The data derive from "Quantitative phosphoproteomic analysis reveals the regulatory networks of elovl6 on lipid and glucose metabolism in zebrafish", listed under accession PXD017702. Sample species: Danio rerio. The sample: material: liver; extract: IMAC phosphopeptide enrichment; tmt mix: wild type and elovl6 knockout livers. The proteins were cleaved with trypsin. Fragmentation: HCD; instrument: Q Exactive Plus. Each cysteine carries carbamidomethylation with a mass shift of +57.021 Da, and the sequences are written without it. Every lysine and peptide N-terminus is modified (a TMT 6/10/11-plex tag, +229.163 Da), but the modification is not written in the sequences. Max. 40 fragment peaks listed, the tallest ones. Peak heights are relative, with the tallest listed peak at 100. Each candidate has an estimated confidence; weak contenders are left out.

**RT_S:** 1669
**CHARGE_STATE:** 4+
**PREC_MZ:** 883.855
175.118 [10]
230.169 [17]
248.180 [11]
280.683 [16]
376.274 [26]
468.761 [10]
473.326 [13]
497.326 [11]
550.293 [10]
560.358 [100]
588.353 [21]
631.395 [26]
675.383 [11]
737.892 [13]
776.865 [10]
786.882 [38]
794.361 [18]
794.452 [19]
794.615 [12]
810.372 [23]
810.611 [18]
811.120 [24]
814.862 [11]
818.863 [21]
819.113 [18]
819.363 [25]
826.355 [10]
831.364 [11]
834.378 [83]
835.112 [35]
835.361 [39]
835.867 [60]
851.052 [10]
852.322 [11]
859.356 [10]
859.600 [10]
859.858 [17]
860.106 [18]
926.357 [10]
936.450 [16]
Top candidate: M(+15.99)AEGEEEEDRVMRS(+79.97)ES(+79.97)EGS(+79.97)DYAPSK
Conf.: 50%
Other contenders: MAEGEEEEDRVM(+15.99)RS(+79.97)ES(+79.97)EGS(+79.97)DYAPSK (confidence 5%)
Neutral mass: 3531.391 Da
Peak labels, taking the likeliest candidate:
intact tag 230.169
y3++ 280.683
y1 376.274
y3 560.358
y4 631.395
y5 794.452
b12++ 826.355
prec-H3PO4++++ 859.356
prec-H3PO4++++ isotope 859.600
prec-H3PO4++++ 2nd isotope 859.858
prec-H3PO4++++ 3rd isotope 860.106